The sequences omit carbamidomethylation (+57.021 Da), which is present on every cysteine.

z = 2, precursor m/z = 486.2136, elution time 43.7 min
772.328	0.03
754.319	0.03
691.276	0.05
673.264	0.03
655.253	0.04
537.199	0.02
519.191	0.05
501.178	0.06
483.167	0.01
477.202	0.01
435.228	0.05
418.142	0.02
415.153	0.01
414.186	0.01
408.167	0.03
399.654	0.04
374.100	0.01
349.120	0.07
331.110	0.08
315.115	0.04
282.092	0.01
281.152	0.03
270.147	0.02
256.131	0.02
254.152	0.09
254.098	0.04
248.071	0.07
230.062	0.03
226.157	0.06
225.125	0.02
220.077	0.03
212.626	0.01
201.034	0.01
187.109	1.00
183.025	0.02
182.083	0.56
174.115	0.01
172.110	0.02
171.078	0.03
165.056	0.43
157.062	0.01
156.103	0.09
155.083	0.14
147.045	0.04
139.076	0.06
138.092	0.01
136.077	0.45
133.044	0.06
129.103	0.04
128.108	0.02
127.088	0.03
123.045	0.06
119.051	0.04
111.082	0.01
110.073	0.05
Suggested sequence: CSTSTPGVY
Assignment confidence: 0.99
Alternative assignments: none in contention
Error: +6.2 ppm
Cleavages seen: 5 of 8
Source protein: Chymotrypsinogen A (P00766)
Precursor neutral mass: 970.413 Da
Termini: one end was not made by the enzyme
Residues the ladder does not order: C1-S2, S4-T5, P6-G7
Marked peaks: 182.083 = y1+, 136.077 = Y immonium, 254.152 = internal PGV, 331.110 = b3-H2O+, 349.120 = b3+, 248.071 = b2+, 133.044 = a1+, 691.276 = b7+, 435.228 = y4+, 519.191 = b5-H2O+, 281.152 = y2+, 673.264 = b7-H2O+, 230.062 = b2-H2O+, 220.077 = a2+, 772.328 = b8-H2O+, 418.142 = b4-H2O+, 537.199 = b5+, 256.131 = internal TPG, 477.202 = precursor-H2O++

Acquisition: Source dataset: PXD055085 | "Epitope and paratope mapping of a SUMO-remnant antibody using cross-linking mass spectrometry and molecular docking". Sample: Oryctolagus sp. 'Rabbit_OD'. Recorded for this sample: material: purified SUMO-remnant antibody; treatment: cross-linked with NQTGG peptide (DSS). Digestion was done with chymotrypsin.